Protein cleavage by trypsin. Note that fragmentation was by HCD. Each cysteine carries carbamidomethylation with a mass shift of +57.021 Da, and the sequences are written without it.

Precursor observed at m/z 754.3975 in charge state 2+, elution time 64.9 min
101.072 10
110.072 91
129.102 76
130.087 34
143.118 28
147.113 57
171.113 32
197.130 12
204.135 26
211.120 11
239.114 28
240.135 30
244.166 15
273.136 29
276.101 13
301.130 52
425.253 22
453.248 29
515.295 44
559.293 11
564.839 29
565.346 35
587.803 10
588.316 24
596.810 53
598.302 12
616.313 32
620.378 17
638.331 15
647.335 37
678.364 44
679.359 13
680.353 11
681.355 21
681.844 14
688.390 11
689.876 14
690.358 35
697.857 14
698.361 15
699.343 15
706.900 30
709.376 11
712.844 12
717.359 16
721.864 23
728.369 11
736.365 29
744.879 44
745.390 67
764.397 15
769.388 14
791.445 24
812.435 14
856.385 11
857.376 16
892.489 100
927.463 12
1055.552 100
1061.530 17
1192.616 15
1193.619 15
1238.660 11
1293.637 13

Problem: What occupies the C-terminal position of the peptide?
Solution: It is lysine (K).

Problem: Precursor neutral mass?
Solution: Mass (neutral) 1506.780 Da, computed as (m/z − 1.00728) × 2.

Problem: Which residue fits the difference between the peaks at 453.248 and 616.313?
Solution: The two peaks differ by 163.065; this matches tyrosine (Y), residue mass 163.063.

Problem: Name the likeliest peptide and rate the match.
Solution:
  ITTHYTIYPRDK, firm, 99%

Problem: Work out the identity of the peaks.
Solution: y(7) (892.489), y(8) (1055.552), H immonium (110.072), y(1)-H2O (129.102), precursor-H2O 2+ (745.390), y(1) (147.113), y(9) 2+ (596.810), int HY (301.130), y(4) (515.295), y(5) (678.364), y(10) 2+ (647.335), y(1)-NH3 (130.087), b(5) (616.313), b(4) (453.248), int HY-CO (273.136), int TH (239.114), a(5) (588.316), y(6) (791.445), a(4) (425.253), b(11) 2+ (681.355), b(6) (717.359), y(10)-H2O 2+ (638.331), y(9) isotope (1193.619), b(6)-H2O (699.343), y(11) 2+ isotope (698.361), y(9) (1192.616), y(11) 2+ (697.857), b(7)-H2O (812.435), b(2)-H2O (197.130), b(5)-H2O (598.302), int TH-CO (211.120), y(9)-H2O 2+ (587.803)